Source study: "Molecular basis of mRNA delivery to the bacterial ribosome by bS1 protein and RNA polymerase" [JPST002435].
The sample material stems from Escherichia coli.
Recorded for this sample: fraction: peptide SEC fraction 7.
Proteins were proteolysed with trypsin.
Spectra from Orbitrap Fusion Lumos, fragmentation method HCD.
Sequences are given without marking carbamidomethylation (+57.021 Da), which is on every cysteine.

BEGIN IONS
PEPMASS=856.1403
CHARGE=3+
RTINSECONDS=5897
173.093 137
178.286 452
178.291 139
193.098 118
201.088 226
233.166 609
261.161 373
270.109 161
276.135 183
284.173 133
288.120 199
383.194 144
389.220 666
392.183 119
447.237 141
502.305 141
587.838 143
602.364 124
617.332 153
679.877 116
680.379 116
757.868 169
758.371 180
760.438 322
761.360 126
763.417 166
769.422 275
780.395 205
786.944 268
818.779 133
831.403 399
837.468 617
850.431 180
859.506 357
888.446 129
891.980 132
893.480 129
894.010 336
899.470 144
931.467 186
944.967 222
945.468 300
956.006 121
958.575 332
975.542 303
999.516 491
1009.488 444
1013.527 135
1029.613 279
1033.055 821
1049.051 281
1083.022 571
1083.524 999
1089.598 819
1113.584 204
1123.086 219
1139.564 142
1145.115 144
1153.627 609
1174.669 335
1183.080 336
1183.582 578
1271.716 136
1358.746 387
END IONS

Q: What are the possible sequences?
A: LFQIDYLTTLSNQAVVSLLYHK
Estimated probability: 0.99
Also possible: none

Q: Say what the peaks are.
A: 284.173 is y2, 447.237 is y3, 760.438 is y6, 859.506 is y7, 958.575 is y8, 1029.613 is y9, 1271.716 is y11, 1358.746 is y12, 679.877 is y12^2+, 786.944 is y14^2+, 837.468 is y15^2+, 894.010 is y16^2+, 975.542 is y17^2+, 1033.055 is y18^2+, 1089.598 is y19^2+, 1153.627 is y20^2+, 769.422 is y20^3+, 261.161 is b2, 389.220 is b3, 502.305 is b4, 617.332 is b5, 780.395 is b6, 893.480 is b7, 1145.115 is y20-17^2+, 233.166 is a2, 276.135 is int. FQ, 392.183 is int. IDY, 680.379 is y12^2+ isotope